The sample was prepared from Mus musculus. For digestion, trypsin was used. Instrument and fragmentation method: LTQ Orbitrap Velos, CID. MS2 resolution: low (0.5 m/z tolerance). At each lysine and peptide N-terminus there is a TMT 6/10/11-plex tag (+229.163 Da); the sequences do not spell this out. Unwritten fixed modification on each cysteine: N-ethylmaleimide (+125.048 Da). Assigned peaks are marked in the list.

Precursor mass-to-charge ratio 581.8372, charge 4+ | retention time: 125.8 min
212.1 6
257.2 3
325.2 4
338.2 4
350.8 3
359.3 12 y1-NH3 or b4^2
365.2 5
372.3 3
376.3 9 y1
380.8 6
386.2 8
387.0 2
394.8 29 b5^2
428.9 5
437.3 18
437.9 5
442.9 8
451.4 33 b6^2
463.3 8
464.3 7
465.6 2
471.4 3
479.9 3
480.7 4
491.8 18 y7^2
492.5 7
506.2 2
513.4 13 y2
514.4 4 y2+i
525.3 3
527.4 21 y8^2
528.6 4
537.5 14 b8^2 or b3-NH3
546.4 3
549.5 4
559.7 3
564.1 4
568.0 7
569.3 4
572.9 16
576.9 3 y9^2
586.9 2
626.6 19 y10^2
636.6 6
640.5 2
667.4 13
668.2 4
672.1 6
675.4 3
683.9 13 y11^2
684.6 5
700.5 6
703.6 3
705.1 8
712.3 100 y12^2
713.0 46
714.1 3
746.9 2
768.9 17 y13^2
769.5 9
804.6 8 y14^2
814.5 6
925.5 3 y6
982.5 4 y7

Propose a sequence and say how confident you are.
PNIYAIGDVVAGPMLAHK - 99%

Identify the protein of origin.
Dihydrolipoyl dehydrogenase, mitochondrial (Dld, O08749), residues 348 to 365.

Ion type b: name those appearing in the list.
b5 and b6.